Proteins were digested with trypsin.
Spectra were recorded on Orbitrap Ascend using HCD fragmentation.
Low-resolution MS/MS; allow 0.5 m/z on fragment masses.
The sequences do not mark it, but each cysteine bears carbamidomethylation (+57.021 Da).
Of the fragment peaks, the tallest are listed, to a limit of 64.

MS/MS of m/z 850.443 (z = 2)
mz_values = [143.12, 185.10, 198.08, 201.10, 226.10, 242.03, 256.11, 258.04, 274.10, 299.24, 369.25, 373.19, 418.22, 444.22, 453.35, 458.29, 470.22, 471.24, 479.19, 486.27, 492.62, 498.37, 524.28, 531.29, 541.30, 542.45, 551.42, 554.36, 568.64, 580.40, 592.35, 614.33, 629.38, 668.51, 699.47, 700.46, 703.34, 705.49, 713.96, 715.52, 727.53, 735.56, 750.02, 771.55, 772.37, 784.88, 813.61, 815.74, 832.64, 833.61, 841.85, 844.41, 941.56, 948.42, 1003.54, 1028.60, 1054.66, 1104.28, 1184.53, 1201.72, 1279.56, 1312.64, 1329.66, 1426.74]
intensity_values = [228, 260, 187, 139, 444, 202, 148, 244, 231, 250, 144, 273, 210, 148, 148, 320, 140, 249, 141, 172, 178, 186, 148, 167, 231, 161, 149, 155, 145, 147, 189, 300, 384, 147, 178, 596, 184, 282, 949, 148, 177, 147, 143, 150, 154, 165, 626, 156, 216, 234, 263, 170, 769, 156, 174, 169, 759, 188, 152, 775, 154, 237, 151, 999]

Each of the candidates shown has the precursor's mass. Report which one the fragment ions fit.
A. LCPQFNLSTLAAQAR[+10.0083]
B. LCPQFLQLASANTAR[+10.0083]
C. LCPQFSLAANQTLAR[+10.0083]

B (LCPQFLQLASANTAR[+10.0083]). Compare the matched b and y ions: 9 for A, 14 for B and 10 for C.

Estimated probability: 0.99
Fragment matches:
  1426.74 y13
  713.96 y13^2
  1201.72 y11
  941.56 y9
  1054.66 y10
  813.61 y8
  700.46 y7
  629.38 y6
  185.10 y1
  471.24 y4 or a4
  1312.64 y12-NH3
  274.10 b2
  1329.66 y12
  256.11 y2 or b2-H2O
  524.28 y5-H2O
  453.35 y4-H2O